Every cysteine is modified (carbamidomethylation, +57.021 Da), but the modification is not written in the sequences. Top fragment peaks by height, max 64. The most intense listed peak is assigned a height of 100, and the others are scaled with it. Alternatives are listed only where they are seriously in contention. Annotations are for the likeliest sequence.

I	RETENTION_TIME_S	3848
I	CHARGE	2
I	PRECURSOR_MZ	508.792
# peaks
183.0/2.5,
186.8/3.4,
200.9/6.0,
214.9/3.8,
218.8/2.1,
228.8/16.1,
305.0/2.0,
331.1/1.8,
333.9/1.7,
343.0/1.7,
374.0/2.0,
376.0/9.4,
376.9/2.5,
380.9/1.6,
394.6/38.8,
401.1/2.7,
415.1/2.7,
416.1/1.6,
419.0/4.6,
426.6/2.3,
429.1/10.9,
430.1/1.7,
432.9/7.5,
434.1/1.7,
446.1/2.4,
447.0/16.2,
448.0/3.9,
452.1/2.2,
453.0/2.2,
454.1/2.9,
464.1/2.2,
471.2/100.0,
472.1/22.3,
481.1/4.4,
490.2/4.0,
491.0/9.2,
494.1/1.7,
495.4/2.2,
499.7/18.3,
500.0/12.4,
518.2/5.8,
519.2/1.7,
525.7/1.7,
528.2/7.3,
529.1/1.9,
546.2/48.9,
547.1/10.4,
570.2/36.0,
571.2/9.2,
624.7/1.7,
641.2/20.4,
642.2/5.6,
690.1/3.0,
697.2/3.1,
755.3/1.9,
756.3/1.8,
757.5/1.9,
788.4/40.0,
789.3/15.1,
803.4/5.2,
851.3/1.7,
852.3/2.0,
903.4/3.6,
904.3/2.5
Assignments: y3 +LNK (374.0), y4 +P (471.2), y5 +V (570.2), y6 +A (641.2), y7 +F (788.4), y7(2+) (394.6), y8 +D (903.4), y8(2+) (452.1), b2 +LD (228.8), b3 +F (376.0), b4 +A (447.0), b5 +V (546.2), y4-17 (454.1), b4-18 (429.1), b5-18 (528.2), a2 (200.9), a5 (518.2), parent-18(2+) (499.7), b3 13C (376.9), b4-18 13C (430.1), b4 13C (448.0), y4 13C (472.1), b5-18 13C (529.1), b5 13C (547.1), y5 13C (571.2), y6 13C (642.2), y7 13C (789.3), y8 13C (904.3)
Putative peptide: LDFAVPLNK
Posterior probability: 99%
Lower-ranked matches: none close
Modified residues: none
Elemental formula: C48H77N11O13
Explained intensity: 81%
Bond coverage: 6 of 8
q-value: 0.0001
Measured neutral mass: 1015.569 Da
Stretches of unproven order: L7-K9

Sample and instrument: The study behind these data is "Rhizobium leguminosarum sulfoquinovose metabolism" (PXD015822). Source organism: Rhizobium cf. leguminosarum. Experimental condition: material: whole cell lysate; treatment: sulfoquinovose. Digest: trypsin. Which instrument and fragmentation? LTQ Orbitrap Elite and CID. Fragment m/z values are accurate only to about 0.5.